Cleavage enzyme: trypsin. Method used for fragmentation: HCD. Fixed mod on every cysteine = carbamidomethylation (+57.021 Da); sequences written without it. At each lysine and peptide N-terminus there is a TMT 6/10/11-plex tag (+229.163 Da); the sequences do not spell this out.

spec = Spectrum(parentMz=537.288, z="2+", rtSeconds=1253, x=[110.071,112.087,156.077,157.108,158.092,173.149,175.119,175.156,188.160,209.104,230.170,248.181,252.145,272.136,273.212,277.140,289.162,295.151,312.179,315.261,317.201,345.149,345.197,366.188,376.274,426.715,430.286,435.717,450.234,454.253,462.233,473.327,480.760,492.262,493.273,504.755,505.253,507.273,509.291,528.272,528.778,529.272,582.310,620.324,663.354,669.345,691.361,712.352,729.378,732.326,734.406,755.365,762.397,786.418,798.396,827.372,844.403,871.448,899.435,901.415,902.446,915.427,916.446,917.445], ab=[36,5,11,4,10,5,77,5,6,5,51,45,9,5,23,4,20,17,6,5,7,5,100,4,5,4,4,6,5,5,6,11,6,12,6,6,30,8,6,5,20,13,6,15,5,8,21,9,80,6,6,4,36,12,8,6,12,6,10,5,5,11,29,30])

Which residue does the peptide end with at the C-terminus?
R, that is, arginine.

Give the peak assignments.
175.119 → y1
312.179 → y2
454.253 → y4
582.310 → y5
729.378 → y6
345.197 → b1
492.262 → b2
620.324 → b3
691.361 → b4
762.397 → b5
450.234 → b6²⁺
157.108 → y1-H2O
158.092 → y1-NH3
295.151 → y2-NH3
366.188 → y3-NH3
712.352 → y6-NH3
317.201 → a1
734.406 → a5
528.778 → precursor-NH3²⁺
209.104 → int. AH
110.071 → Imm-H
112.087 → Imm-R-NH3
230.170 → whole tag

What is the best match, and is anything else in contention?
N[Deamidated]FQAAHR - firm

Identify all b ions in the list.
b1, b2, b3, b4, b5 and b6.

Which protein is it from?
PC4 and SFRS1-interacting protein (Psip1, Q99JF8, Mus musculus), residues 291 to 297.